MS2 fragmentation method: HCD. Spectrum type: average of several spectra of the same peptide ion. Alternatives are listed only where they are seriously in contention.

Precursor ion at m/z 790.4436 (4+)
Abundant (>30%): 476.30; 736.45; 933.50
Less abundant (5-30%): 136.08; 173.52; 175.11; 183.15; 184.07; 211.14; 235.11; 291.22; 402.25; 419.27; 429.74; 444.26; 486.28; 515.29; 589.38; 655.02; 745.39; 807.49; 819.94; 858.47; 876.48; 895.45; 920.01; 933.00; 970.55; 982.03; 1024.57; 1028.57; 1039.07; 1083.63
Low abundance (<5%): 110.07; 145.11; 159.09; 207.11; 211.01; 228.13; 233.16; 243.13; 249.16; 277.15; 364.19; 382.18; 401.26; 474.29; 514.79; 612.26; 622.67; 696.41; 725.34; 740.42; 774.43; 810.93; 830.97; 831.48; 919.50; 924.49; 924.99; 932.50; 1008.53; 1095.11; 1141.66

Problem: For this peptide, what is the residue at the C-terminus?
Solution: Lysine (K).

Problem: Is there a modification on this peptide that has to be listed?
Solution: Yes, list an iTRAQ 4-plex tag on the N-terminus, carbamidomethylation on C14 and an iTRAQ 4-plex tag on K26.

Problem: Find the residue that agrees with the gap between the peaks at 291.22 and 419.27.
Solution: The two peaks differ by 128.05; this matches glutamine (Q), residue mass 128.06.

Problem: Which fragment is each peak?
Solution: {"y1 +K[iTRAQ4plex]": 291.22, "y2 +Q": 419.27, "y3 +G": 476.30, "y4 +I": 589.38, "y5 +F": 736.45, "y6 +A": 807.49, "y7 +Y": 970.55, "y8 +I": 1083.63, "b3 +[iTRAQ4plex]-ALD": 444.26, "b4 +A": 515.29, "b6 +TE": 745.39, "b7 +I": 858.47, "b9 +LG": 1028.57, "b10 +I": 1141.66, "b12^2+ +LH": 696.41, "b14^2+ +SC[Carbamidomethyl]": 819.94, "b15^2+ +L": 876.48, "b16^2+ +N": 933.50, "b17^2+ +P": 982.03, "b19^2+ +LI": 1095.11, "y2-H2O": 401.26, "y2-NH3": 402.25, "b14-H2O^2+": 810.93, "b16-H2O^2+": 924.49, "b16-NH3^2+": 924.99, "int(PL-CO)": 183.15, "int(YA-CO)": 207.11, "int(PL)": 211.14, "int(LN)": 228.13, "int(YA)": 235.11, "int(EI)": 243.13, "int(IY-CO)": 249.16, "int(IY)": 277.15, "int(YAF)": 382.18, "Imm-H": 110.07, "Imm-Y": 136.08, "cleaved tag": 145.11}

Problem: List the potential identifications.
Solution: [iTRAQ4plex]-ALDATEILGILHSC[Carbamidomethyl]LNPLIYAFIGQK[iTRAQ4plex]
Estimated probability: 99%

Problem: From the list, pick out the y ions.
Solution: y1, y2, y3, y4, y5, y6, y7 and y8.

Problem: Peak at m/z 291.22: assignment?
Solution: m/z 291.22: y1, the last residue (K), charge 1+.

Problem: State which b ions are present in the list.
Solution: b3, b4, b6, b7, b9, b10, b12, b14, b15, b16, b17 and b19.